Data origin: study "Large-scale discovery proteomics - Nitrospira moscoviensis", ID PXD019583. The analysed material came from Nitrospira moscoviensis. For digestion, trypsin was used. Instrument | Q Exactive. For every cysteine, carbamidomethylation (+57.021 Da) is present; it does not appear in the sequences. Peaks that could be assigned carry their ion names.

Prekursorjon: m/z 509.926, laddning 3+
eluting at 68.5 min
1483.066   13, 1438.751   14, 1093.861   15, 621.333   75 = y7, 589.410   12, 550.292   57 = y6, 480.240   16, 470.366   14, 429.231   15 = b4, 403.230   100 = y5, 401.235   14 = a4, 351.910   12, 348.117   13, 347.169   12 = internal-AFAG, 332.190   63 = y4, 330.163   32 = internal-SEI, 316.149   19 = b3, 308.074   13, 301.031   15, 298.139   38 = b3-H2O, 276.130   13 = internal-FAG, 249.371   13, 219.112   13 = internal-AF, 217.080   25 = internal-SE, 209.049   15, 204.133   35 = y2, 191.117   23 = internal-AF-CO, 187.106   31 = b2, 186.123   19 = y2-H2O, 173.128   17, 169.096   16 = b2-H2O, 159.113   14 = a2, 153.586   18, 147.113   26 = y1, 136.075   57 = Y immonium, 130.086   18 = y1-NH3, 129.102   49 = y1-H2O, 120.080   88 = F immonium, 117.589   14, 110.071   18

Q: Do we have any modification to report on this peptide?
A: No modification to report.

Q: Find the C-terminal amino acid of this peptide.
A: It is lysine (K).

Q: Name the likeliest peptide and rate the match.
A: VSEIYDSIAFAGAGK
Reliability: very high

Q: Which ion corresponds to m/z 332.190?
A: mz=332.190; ion=y4; description=the last 4 residues (GAGK), charge 1+

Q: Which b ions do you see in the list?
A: b2, b3 and b4.